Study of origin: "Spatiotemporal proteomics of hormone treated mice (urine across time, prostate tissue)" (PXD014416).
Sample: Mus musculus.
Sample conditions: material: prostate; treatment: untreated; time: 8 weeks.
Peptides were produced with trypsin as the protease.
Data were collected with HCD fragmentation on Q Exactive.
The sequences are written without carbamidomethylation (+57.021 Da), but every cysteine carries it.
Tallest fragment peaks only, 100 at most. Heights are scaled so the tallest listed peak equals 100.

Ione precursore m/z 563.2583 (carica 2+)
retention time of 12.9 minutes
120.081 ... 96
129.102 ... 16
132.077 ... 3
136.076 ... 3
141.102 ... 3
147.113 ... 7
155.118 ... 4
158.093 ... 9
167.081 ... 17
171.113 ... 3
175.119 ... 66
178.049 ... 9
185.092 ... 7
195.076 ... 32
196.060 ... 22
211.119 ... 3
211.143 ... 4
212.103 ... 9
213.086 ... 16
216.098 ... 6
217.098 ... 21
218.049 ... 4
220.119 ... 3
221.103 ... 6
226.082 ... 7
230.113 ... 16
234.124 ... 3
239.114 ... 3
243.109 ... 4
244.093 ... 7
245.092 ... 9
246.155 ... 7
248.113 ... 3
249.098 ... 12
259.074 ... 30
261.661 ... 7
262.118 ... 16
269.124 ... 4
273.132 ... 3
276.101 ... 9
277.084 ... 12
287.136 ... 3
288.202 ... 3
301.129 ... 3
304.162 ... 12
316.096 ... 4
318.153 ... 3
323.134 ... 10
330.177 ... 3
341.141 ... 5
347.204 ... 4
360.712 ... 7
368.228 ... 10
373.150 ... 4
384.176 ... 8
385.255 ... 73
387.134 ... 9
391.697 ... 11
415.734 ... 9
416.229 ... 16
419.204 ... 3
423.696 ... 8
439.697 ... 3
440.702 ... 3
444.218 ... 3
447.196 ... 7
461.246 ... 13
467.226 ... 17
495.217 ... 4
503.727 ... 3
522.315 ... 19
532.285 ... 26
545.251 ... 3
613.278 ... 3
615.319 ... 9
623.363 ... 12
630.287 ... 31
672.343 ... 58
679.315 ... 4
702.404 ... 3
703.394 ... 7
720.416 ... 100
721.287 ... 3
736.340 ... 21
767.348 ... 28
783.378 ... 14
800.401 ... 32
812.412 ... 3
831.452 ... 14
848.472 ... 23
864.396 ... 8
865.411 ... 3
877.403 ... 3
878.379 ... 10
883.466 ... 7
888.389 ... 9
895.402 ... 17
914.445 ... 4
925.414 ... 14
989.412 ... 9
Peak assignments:
175.119 → y(1) +R
246.155 → y(2) +A
347.204 → y(3) +T
461.246 → y(4) +N
532.285 → y(5) +A
679.315 → y(6) +M(+15.99)
736.340 → y(7) +G
864.396 → y(8) +Q
262.118 → b(2) +FN
447.196 → b(4) +QG
158.093 → y(1)-NH3
330.177 → y(3)-NH3
444.218 → y(4)-NH3
615.319 → y(6)-CH4SO
672.343 → y(7)-CH4SO
800.401 → y(8)-CH4SO
423.696 → y(8)-H2O^2
914.445 → y(9)-CH4SO
245.092 → b(2)-NH3
373.150 → b(3)-NH3
234.124 → a(2)
419.204 → a(4)
269.124 → int. ANT-H2O
276.101 → int. GM(+15.99)A
287.136 → int. ANT
120.081 → F immonium
Proposed peptides: {"FNQGM(+15.99)ANTAR": "99%"}
Modifications: oxidation on M5
Chemical formula: C45H72N16O16S
Error: -1.1 ppm
Intensity explained: 34%
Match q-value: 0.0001
Protein match: Protein disulfide isomerase Creld2 (Creld2, Q9CYA0)
Species: Mus musculus
Measured neutral mass: 1124.502 Da